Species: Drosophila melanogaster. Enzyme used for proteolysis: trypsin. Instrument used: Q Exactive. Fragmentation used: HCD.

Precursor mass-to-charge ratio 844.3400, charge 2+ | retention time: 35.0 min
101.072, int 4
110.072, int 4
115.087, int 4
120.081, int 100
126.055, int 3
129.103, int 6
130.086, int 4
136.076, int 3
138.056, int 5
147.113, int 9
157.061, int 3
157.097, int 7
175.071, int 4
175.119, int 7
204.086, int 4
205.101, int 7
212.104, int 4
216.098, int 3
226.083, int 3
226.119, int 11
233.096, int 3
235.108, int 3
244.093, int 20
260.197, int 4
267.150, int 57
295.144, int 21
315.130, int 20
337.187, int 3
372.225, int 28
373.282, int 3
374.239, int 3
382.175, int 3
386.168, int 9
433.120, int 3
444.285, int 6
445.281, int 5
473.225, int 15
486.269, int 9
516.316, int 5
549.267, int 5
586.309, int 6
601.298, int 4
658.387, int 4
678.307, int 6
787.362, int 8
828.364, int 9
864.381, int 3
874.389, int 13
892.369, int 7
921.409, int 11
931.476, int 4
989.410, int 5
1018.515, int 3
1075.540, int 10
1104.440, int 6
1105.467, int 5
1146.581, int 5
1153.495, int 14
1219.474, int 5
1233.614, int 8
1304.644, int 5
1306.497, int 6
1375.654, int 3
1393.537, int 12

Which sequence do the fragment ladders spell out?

Converting the precursor at m/z 844.3400 (2+) to neutral mass gives 1686.665 Da.

y ladder as read from the C-terminus, with water plus a proton (19.018) as the base:
y1 147.113: +128.095 = K
y3 372.225: +225.112 = a gap that could be P + Q
y4 486.269: +114.044 = N
y5 601.298: +115.029 = D
y(n) 787.362: +186.064 = a gap that could be W, or A + D, or E + G
y(n) 874.389: +87.027 = S
y(n) 989.410: +115.021 = D
y(n) 1104.440: +115.030 = D
y(n) 1219.474: +115.034 = D
y(n) 1306.497: +87.023 = S
y(n) 1393.537: +87.040 = S
Final y -> MH+: 294.14 = maybe F + F

The b-ion series, read from the N-terminus, with a start of 1.007 (one proton):
b2 295.144: +294.137 = maybe F + F
b3 382.175: +87.031 = S

These steps get as far as [gap 294.137]SSDDDS[gap 186.064]DN[gap 225.112]K, leaving the gaps open.

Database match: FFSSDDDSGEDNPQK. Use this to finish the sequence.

FF weighs 294.137, for the gap of 294.137.
GE weighs 186.064, for the gap of 186.064.
PQ weighs 225.111, for the gap of 225.112.
The whole peptide comes to 1686.665 Da, against 1686.665 measured.

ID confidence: 0.99
Peaks accounted for: 101.072 (Imm-Q), 120.081 (Imm-F), 129.103 (y1-18), 130.086 (y1-17), 147.113 (y1), 157.061 (int(SS-18)), 175.071 (int(SS)), 212.104 (int(NP)), 226.119 (int(PQ)), 235.108 (int(FS)), 267.150 (a2), 295.144 (b2), 372.225 (y3), 382.175 (b3), 433.120 (int(SDDD)), 486.269 (y4), 601.298 (y5), 787.362 (y7), 874.389 (y8), 989.410 (y9), 1104.440 (y10), 1219.474 (y11), 1306.497 (y12), 1393.537 (y13)